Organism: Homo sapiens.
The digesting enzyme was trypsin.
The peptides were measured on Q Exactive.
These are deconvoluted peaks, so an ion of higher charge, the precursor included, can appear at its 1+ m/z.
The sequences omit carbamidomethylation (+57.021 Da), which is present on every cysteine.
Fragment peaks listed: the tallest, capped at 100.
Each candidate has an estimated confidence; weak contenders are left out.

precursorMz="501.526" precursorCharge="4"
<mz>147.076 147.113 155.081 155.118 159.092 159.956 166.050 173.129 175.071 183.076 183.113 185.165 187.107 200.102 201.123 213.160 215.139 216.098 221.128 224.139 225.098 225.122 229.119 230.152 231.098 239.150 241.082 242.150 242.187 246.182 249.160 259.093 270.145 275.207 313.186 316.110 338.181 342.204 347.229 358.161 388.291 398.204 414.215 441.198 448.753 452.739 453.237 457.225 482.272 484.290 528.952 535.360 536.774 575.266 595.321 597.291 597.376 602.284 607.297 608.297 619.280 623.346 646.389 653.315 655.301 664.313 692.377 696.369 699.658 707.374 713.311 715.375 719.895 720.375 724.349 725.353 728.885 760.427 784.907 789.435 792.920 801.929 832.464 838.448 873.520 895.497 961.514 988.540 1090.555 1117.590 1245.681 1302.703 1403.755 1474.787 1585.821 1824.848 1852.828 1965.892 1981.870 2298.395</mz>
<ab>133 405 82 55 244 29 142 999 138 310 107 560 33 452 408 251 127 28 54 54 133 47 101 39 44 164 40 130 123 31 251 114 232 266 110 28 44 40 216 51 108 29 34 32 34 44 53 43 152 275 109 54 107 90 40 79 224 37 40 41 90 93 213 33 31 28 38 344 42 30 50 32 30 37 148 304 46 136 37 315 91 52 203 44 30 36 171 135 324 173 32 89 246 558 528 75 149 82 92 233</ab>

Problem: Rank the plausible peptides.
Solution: LSSLQAGTKEDLYLHSLK
Confidence: 99%

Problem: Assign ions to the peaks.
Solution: y1 +K = 147.113; y3 +SL = 347.229; y4 +H = 484.290; y5 +L = 597.376; y6 +Y = 760.427; y7 +L = 873.520; y8 +D = 988.540; y9 +E = 1117.590; y10 +K = 1245.681; y10 2+ = 623.346; y12 +GT = 1403.755; y13 +A = 1474.787; y14 2+ +Q = 801.929; b2 +LS = 201.123; y2-H2O = 242.187; y13-H2O 2+ = 728.885; y14-NH3 = 1585.821; y14-H2O 2+ = 792.920; b2-H2O = 183.113; b3-H2O = 270.145; a2 = 173.129; int(LQA) = 313.186; int(LHS) = 338.181; int(EDL) = 358.161; int(YLH) = 414.215

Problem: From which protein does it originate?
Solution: Transcobalamin-2 (TCN2, P20062), residues 60 to 77.

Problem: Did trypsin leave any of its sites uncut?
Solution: Yes; the enzyme missed 1, after K9.

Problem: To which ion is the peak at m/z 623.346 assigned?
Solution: That peak, m/z 623.346, is y10 2+: the last 10 residues (KEDLYLHSLK), charge 2+.

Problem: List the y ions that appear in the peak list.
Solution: y1, y3, y4, y5, y6, y7, y8, y9, y10, y12, y13 and y14.